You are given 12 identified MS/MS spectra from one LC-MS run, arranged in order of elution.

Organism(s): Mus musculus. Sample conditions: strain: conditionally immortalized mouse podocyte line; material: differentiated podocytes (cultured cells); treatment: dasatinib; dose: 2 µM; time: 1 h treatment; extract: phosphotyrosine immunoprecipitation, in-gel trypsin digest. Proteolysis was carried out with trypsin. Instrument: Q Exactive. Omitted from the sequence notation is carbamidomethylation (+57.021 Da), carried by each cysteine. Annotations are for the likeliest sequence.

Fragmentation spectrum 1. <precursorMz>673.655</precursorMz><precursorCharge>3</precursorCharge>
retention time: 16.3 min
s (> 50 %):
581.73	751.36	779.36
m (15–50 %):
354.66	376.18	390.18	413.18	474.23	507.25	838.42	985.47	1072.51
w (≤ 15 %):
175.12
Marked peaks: 838.42 = y_8, 985.47 = y_9, 1072.51 = y_10, 354.66 = b_6 2+, 779.36 = b_7, 390.18 = b_7 2+, 474.23 = b_9 2+, 751.36 = a_7
Rank 1: HNRDANAPASFSSSSTLEK
Certainty: 0.90
Lower-ranked matches: none found
Calculated mass: 2017.9453 Da
Precursor neutral mass: 2017.943 Da

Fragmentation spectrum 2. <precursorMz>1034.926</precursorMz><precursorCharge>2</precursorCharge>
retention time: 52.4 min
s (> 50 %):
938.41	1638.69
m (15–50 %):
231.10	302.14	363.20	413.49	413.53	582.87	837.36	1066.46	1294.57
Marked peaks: 363.20 = y_3, 837.36 = y_7, 938.41 = y_8, 1066.46 = y_9, 1294.57 = y_11, 1638.69 = y_15, 231.10 = b_2, 302.14 = b_3
Rank 1: TEAEGGDDDLQTTEEDTSR
Certainty: 0.90
Lower-ranked matches: none found
Calculated mass: 2067.8352 Da
Precursor neutral mass: 2067.837 Da

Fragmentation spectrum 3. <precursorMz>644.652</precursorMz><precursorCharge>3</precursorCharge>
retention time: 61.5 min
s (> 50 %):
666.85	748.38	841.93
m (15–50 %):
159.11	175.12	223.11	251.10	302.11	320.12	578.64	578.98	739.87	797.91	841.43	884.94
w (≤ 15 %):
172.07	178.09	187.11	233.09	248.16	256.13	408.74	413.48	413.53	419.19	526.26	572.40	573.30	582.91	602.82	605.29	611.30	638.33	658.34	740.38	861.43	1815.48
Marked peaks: 175.12 = y_1, 572.40 = y_4, 408.74 = y_6 2+, 602.82 = y_10 2+, 638.33 = y_11 2+, 666.85 = y_12 2+, 748.38 = y_13 2+, 797.91 = y_14 2+, 841.43 = y_15 2+, 884.94 = y_16 2+, 251.10 = b_2, 739.87 = y_13-NH3 2+, 233.09 = b_2-H2O, 320.12 = b_3-H2O, 419.19 = b_4-H2O, 223.11 = a_2, 159.11 = int(SV-CO), 187.11 = int(SV), 841.93 = y_15 2+ 13C
Rank 1: YSSVYGASVSDEDLKRR
Certainty: 0.99
Lower-ranked matches: none found
Calculated mass: 1930.9385 Da
Precursor neutral mass: 1930.934 Da

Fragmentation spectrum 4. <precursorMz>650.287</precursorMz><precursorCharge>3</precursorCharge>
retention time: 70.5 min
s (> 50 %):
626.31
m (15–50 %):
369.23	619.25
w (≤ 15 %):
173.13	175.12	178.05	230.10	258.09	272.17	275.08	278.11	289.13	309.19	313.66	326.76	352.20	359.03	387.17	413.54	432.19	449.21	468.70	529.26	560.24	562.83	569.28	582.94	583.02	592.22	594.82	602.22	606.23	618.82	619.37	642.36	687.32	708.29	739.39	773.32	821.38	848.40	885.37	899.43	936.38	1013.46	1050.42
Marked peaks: 175.12 = y_1, 272.17 = y_2, 369.23 = y_3, 529.26 = y_4, 626.31 = y_5, 313.66 = y_5 2+, 739.39 = y_6, 899.43 = y_7, 1013.46 = y_8, 289.13 = b_2, 619.25 = b_5, 773.32 = b_7, 387.17 = b_7 2+, 936.38 = b_8, 468.70 = b_8 2+, 1050.42 = b_9, 352.20 = y_3-NH3, 602.22 = b_5-NH3, 230.10 = int(PC-CO), 258.09 = int(PC), 275.08 = int(NC), 278.11 = int(YN), 432.19 = int(PGYN), 592.22 = int(PGYNC)
Rank 1: CKNTDPGYNCLPCPPR
Certainty: 0.99
Lower-ranked matches: none found
Calculated mass: 1947.8390 Da
Precursor neutral mass: 1947.839 Da

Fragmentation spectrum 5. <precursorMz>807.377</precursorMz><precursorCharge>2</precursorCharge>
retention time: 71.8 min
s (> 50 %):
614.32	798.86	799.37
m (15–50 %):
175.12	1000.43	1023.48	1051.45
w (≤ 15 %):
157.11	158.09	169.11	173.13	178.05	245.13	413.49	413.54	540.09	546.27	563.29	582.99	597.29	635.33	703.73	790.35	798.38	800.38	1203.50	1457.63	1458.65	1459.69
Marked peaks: 175.12 = y_1, 563.29 = y_5, 1000.43 = y_8, 1457.63 = y_13, 614.32 = b_6, 1051.45 = b_9, 157.11 = y_1-H2O, 158.09 = y_1-NH3, 546.27 = y_5-NH3, 597.29 = b_6-NH3, 798.38 = precursor-H2O 2+, 798.86 = precursor-NH3 2+, 245.13 = int(PF), 799.37 = precursor-NH3 2+ 13C, 1458.65 = y_13 13C
Rank 1: RGVVSDNCYPFSGR
Certainty: 0.90
Lower-ranked matches: none found
Calculated mass: 1612.7416 Da
Precursor neutral mass: 1612.739 Da

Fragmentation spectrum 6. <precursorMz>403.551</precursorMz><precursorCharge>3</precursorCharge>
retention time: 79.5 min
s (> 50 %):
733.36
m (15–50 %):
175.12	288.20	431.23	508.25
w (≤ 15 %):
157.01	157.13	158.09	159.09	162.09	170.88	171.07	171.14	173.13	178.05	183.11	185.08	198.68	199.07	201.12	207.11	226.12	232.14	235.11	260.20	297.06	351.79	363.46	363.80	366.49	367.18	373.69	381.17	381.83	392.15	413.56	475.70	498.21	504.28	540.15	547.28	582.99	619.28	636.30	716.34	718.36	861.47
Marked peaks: 175.12 = y_1, 232.14 = y_2, 508.25 = y_4, 733.36 = y_6, 367.18 = y_6 2+, 861.47 = y_7, 431.23 = y_7 2+, 235.11 = b_2, 158.09 = y_1-NH3, 619.28 = y_5-NH3, 716.34 = y_6-NH3, 207.11 = a_2, 173.13 = int(SI-CO), 183.11 = int(SI-H2O), 201.12 = int(SI), 226.12 = int(PQ)
Rank 1: FSIKPQFEGR
Certainty: 0.99
Lower-ranked matches: none found
Calculated mass: 1207.6350 Da
Precursor neutral mass: 1207.631 Da

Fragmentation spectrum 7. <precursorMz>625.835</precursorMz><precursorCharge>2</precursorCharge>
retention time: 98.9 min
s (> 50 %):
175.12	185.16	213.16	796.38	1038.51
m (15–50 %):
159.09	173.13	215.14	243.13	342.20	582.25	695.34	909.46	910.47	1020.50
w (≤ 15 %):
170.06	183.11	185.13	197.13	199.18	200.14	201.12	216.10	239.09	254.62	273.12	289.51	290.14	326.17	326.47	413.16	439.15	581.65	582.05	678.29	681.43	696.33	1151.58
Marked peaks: 175.12 = y_1, 290.14 = y_2, 582.25 = y_4, 695.34 = y_5, 796.38 = y_6, 909.46 = y_7, 1038.51 = y_8, 1151.58 = y_9, 213.16 = b_2, 342.20 = b_3, 273.12 = y_2-NH3, 1020.50 = y_8-H2O, 185.16 = a_2, 197.13 = int(IT-H2O), 215.14 = int(IT), 243.13 = int(IE)
Rank 1: VIEITIYEDR
Certainty: 0.99
Lower-ranked matches: none found
Calculated mass: 1249.6554 Da
Precursor neutral mass: 1249.655 Da

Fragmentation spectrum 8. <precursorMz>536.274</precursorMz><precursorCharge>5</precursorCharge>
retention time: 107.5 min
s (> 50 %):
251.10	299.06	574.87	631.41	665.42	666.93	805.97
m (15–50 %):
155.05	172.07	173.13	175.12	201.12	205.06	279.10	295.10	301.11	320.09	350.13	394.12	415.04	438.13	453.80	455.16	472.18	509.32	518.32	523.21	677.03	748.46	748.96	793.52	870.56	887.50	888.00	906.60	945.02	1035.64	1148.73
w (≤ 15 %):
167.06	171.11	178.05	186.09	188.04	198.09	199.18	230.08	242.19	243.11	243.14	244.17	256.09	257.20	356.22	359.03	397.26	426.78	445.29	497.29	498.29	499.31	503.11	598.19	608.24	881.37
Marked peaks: 175.12 = y_1, 665.42 = y_5, 793.52 = y_6, 397.26 = y_6 2+, 906.60 = y_7, 453.80 = y_7 2+, 1035.64 = y_8, 518.32 = y_8 2+, 1148.73 = y_9, 574.87 = y_9 2+, 631.41 = y_10 2+, 666.93 = y_11 2+, 748.46 = y_12 2+, 499.31 = y_12 3+, 805.97 = y_13 2+, 887.50 = y_14 2+, 945.02 = y_15 2+, 172.07 = b_2, 243.11 = b_3, 472.18 = b_5, 445.29 = y_7-NH3 2+, 509.32 = y_8-H2O 2+, 155.05 = b_2-NH3, 455.16 = b_5-NH3, 171.11 = int(IG), 186.09 = int(NA), 205.06 = int(GM[+15.9949]), 230.08 = int(ND), 242.19 = int(LK), 243.14 = int(LE), 251.10 = int(DY-CO), 257.20 = int(KK), 279.10 = int(DY), 301.11 = int(AND), 320.09 = int(GM[+15.9949]D), 350.13 = int(DYA), 356.22 = int(LLE), 394.12 = int(DYD), 748.96 = y_12 2+ 13C, 888.00 = y_14 2+ 13C
Rank 1: GNANDIGM[+15.9949]DYDYALLELKKPHKR
Certainty: 0.99
Lower-ranked matches: none found
Calculated mass: 2676.3330 Da
Precursor neutral mass: 2676.334 Da

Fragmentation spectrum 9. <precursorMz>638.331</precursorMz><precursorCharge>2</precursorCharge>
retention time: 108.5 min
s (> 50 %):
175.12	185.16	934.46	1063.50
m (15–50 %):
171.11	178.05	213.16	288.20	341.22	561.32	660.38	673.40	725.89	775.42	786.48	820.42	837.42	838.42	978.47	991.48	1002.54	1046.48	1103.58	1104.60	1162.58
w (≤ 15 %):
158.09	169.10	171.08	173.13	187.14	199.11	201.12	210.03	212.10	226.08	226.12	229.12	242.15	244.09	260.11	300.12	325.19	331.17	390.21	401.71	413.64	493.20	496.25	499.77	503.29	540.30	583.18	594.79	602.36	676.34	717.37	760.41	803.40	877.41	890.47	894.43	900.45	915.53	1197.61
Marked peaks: 175.12 = y_1, 288.20 = y_2, 561.32 = y_4, 660.38 = y_5, 820.42 = y_6, 934.46 = y_7, 1063.50 = y_8, 1162.58 = y_9, 213.16 = b_2, 158.09 = y_1-NH3, 803.40 = y_6-NH3, 1046.48 = y_8-NH3, 185.16 = a_2, 201.12 = int(VE-CO), 226.08 = int(EN-H2O), 229.12 = int(VE), 244.09 = int(EN), 260.11 = int(CV)
Rank 1: LVENCVCLLR
Certainty: 0.99
Lower-ranked matches: none found
Calculated mass: 1274.6475 Da
Precursor neutral mass: 1274.647 Da

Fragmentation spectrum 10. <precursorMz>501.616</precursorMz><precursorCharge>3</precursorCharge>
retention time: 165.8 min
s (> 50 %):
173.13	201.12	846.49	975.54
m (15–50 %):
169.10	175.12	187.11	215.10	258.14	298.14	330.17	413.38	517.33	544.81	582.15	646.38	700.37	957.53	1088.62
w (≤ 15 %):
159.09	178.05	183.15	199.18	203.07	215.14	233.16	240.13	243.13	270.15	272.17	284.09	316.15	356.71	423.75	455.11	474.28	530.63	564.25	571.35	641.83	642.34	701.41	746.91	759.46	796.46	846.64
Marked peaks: 517.33 = y_4, 646.38 = y_5, 759.46 = y_6, 846.49 = y_7, 423.75 = y_7 2+, 975.54 = y_8, 1088.62 = y_9, 544.81 = y_9 2+, 215.10 = b_2, 258.14 = y_2-H2O, 957.53 = y_8-H2O, 187.11 = a_2, 173.13 = int(SL-CO), 201.12 = int(SL), 203.07 = int(DS), 215.14 = int(LE-CO), 243.13 = int(LE), 298.14 = int(DSL-H2O), 316.15 = int(DSL), 330.17 = int(LES)
Rank 1: VDSLLESLEKIEK
Certainty: 0.99
Lower-ranked matches: none found
Calculated mass: 1501.8239 Da
Precursor neutral mass: 1501.826 Da

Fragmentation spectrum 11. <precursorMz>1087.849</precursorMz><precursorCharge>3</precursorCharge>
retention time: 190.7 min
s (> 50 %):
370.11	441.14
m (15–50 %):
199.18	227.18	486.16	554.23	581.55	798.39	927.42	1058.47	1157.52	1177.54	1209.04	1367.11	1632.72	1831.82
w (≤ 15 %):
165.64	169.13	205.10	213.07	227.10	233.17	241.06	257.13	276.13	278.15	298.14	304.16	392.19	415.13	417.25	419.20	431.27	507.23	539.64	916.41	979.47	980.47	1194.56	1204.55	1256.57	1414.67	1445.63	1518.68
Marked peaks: 278.15 = y_2, 392.19 = y_3, 507.23 = y_4, 798.39 = y_6, 927.42 = y_7, 1058.47 = y_8, 1157.52 = y_9, 1414.67 = y_12, 1632.72 = y_14, 1831.82 = y_16, 916.41 = y_16 2+, 227.18 = b_2, 431.27 = b_4, 199.18 = a_2, 304.16 = int(FGV), 417.25 = int(IFGV), 419.20 = int(FGVD)
Rank 1: LIFGVDDESVQQVAQSMGTVVMEYKDNMK
Certainty: 0.90
Lower-ranked matches: none found
Calculated mass: 3260.5403 Da
Precursor neutral mass: 3260.525 Da

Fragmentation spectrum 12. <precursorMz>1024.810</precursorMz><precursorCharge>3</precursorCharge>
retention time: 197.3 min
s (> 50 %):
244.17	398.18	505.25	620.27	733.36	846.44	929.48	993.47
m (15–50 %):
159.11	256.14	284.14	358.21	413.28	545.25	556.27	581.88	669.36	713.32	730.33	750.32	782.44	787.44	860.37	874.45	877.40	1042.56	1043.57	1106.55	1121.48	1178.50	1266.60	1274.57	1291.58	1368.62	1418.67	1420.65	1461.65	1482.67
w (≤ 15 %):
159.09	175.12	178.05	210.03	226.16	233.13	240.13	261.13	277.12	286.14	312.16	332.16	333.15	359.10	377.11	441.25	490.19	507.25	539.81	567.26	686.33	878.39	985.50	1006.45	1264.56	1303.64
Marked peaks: 244.17 = y_2, 358.21 = y_3, 505.25 = y_4, 620.27 = y_5, 733.36 = y_6, 846.44 = y_7, 993.47 = y_8, 1106.55 = y_9, 1266.60 = y_10, 1482.67 = y_12, 226.16 = y_2-H2O, 441.25 = y_4-CH4SO, 556.27 = y_5-CH4SO, 669.36 = y_6-CH4SO, 782.44 = y_7-CH4SO, 929.48 = y_8-CH4SO, 1042.56 = y_9-CH4SO, 1303.64 = y_11-CH4SO, 1418.67 = y_12-CH4SO, 567.26 = b_5-NH3, 159.11 = a_2, 286.14 = int(DGI), 333.15 = int(FGQ), 359.10 = int(DTC-H2O), 377.11 = int(DTC), 398.18 = int(PWN), 545.25 = int(PWNF), 730.33 = int(PWNFGQ), 159.09 = imm(W), 1043.57 = y_9-CH4SO 13C
Rank 1: SVPWNFGQFEDGILDTCLM[+15.9949]LLDM[+15.9949]NPK
Certainty: 0.90
Lower-ranked matches: none found
Calculated mass: 3071.4079 Da
Precursor neutral mass: 3071.408 Da